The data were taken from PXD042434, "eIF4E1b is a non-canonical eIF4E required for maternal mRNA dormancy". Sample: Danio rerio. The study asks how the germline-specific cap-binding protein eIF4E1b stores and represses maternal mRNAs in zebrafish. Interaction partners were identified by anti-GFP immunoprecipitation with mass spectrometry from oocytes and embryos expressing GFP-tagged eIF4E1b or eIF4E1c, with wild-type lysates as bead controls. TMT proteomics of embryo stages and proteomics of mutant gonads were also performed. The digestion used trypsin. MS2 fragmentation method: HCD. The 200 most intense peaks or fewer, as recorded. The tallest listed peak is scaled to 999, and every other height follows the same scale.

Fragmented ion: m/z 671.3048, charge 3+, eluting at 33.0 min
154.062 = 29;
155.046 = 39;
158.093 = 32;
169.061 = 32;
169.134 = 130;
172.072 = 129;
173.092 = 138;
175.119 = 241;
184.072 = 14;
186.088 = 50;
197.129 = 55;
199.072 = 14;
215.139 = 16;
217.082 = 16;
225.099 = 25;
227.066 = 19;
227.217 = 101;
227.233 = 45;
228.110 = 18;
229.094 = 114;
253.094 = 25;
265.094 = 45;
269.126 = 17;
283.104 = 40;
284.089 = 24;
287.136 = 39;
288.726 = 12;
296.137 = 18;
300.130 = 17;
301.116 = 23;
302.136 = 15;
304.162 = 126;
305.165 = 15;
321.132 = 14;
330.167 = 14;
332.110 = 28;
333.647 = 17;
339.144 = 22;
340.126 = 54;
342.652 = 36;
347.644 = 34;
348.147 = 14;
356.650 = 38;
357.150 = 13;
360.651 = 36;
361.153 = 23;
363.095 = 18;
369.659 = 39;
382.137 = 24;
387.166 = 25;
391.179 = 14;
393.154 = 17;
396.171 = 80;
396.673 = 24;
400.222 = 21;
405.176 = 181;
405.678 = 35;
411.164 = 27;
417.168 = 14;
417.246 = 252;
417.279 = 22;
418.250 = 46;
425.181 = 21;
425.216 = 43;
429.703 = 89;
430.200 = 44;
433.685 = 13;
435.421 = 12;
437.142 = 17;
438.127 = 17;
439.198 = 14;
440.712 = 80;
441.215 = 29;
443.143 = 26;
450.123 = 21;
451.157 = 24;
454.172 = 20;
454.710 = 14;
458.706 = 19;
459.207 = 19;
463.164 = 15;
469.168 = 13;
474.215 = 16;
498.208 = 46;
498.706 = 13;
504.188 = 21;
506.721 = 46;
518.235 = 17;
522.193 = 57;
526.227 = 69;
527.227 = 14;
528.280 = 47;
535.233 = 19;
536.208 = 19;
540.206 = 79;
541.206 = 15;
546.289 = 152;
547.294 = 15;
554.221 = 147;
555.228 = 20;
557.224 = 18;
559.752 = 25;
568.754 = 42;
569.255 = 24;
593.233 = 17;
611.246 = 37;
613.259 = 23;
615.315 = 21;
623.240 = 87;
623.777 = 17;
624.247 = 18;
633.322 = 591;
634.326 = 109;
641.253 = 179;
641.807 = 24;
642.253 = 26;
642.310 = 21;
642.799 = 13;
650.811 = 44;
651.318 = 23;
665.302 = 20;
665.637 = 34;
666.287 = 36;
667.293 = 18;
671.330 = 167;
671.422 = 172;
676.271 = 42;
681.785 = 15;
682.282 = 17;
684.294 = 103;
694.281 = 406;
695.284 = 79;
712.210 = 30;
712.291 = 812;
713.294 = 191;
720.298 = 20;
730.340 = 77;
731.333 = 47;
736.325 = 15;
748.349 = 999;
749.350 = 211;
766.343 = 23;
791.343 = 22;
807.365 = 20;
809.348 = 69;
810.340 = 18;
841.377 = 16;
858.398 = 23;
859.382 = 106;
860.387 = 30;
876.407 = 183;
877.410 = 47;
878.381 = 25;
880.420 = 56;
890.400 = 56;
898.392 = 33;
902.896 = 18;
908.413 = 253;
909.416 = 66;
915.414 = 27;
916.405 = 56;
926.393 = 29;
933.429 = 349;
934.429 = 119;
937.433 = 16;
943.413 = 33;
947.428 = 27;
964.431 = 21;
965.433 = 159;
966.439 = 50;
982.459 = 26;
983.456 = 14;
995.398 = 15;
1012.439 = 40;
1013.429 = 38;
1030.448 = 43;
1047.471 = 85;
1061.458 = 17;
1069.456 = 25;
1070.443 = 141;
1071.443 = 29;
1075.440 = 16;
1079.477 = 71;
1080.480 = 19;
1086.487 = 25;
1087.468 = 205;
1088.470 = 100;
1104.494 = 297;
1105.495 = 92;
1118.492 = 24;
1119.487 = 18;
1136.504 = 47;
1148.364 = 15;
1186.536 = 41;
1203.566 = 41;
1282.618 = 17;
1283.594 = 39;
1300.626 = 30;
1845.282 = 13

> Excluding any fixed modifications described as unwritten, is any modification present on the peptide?
Negative.

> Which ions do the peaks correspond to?
- y1, 175.119
- y2, 304.162
- y3, 417.246
- y4, 546.289
- y5, 633.322
- y6, 748.349
- y7, 876.407
- y8, 933.429
- y9, 1047.471
- y10, 1104.494
- y11, 1203.566
- y12, 1300.626
- y12^2+, 650.811
- b2, 173.092
- b3, 302.136
- b5, 554.221
- b6, 641.253
- b6^2+, 321.132
- b7, 712.291
- b7^2+, 356.650
- b8, 809.348
- b8^2+, 405.176
- b9, 908.413
- b9^2+, 454.710
- b10, 965.433
- b11, 1079.477
- b12, 1136.504
- b12^2+, 568.754
- y1-NH3, 158.093
- y2-NH3, 287.136
- y3-NH3, 400.222
- y4-H2O, 528.280
- y5-H2O, 615.315
- y6-H2O, 730.340
- y7-H2O, 858.398
- y7-NH3, 859.382
- y7-H2O^2+, 429.703
- y8-H2O, 915.414
- y8-NH3, 916.405
- y8-NH3^2+, 458.706
- y9-NH3, 1030.448
- y10-H2O, 1086.487
- y10-NH3, 1087.468
- y11-NH3, 1186.536
- y12-NH3, 1283.594
- y12-H2O^2+, 641.807
- b5-H2O, 536.208
- b6-H2O, 623.240
- b7-H2O, 694.281
- b7-H2O^2+, 347.644
- b8-H2O^2+, 396.171
- b9-H2O, 890.400
- b10-H2O, 947.428
- b10-H2O^2+, 474.215
- b11-H2O, 1061.458
- b12-H2O, 1118.492
- b12-H2O^2+, 559.752
- b13-H2O^2+, 623.777
- b14-NH3^2+, 681.785
- a5, 526.227
- a6, 613.259
- a7, 684.294
- a9, 880.420
- a10, 937.433
- precursor-H2O^3+, 665.302
- int(PV-CO), 169.134
- int(GN), 172.072
- int(GQ), 186.088
- int(PV), 197.129
- int(SE-H2O), 199.072
- int(SE), 217.082
- int(HS), 225.099
- int(GNG), 229.094
- int(DH), 253.094
- int(HSA), 296.137
- int(NGQ), 300.130
- int(GQD), 301.116
- int(SEL), 330.167
- int(DSE), 332.110
- int(DHS), 340.126
- int(GNGQ), 357.150
- int(EDH), 382.137
- int(DHSA), 411.164
- int(PVGNG), 425.216
- int(SELE), 459.207
- int(EDHS), 469.168
- y2 iso1, 305.165
- b7-H2O^2+ iso1, 348.147
- b8-H2O^2+ iso1, 396.673
- b8^2+ iso1, 405.678
- y3 iso1, 418.250
- y7-H2O^2+ iso1, 430.200
- a5 iso1, 527.227
- y4 iso1, 547.294
- b5 iso1, 555.228
- b12^2+ iso1, 569.255
- b6-H2O iso1, 624.247
- y5 iso1, 634.326
- b6 iso1, 642.253
- y12-H2O^2+ iso1, 642.310
- y12^2+ iso1, 651.318
- precursor-H2O^3+ iso1, 665.637
- b14-NH3^2+ iso1, 682.282
- b7-H2O iso1, 695.284
- b7 iso1, 713.294
- y6 iso1, 749.350
- y7-NH3 iso1, 860.387
- y7 iso1, 877.410
- b9 iso1, 909.416
- y8 iso1, 934.429
- b10 iso1, 966.439
- b11 iso1, 1080.480
- y10-NH3 iso1, 1088.470
- y10 iso1, 1105.495
- b12-H2O iso1, 1119.487

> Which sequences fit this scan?
TAEDHSAPVGNGQDSELER
ID confidence: 0.99

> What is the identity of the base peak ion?
m/z 748.349 is identified as y6, representing the last 6 residues (DSELER), charge 1+.

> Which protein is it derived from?
Poly(U)-binding-splicing factor PUF60-B (puf60b, Q6IQE0), residues 383 to 401.

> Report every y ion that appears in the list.
y1, y2, y3, y4, y5, y6, y7, y8, y9, y10, y11 and y12.

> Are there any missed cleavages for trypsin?
None present.